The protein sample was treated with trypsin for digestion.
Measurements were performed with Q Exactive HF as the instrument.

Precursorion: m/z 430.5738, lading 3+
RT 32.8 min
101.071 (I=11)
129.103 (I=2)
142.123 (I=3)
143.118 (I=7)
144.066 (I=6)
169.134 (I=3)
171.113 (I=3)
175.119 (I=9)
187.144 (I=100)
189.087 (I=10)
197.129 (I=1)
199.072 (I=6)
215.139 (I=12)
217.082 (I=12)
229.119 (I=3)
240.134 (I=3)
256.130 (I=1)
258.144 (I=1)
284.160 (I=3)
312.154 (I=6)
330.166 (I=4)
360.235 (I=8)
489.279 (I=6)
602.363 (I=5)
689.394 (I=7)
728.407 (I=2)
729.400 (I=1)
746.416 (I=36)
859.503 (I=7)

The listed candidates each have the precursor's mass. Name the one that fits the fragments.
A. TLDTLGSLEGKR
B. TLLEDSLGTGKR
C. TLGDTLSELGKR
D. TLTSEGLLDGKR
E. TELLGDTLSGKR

Option: A; peptide: TLDTLGSLEGKR. The counts of b and y ions that match are 9 for A, 3 for B, 5 for C, 3 for D and 2 for E.

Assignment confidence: 99%
Assignments: 187.144 = a2+; 746.416 = y7+; 215.139 = b2+; 217.082 = DT internal; 189.087 = DT-CO internal; 175.119 = y1+; 360.235 = y3+; 859.503 = y8+; 689.394 = y6+; 143.118 = LG-CO internal; 312.154 = b3-H2O+; 489.279 = y4+; 199.072 = DT-H2O internal; 602.363 = y5+; 330.166 = b3+; 229.119 = LD internal; 240.134 = LGS-H2O internal; 171.113 = LG internal; 728.407 = y7-H2O+; 258.144 = LGS internal; 197.129 = b2-H2O+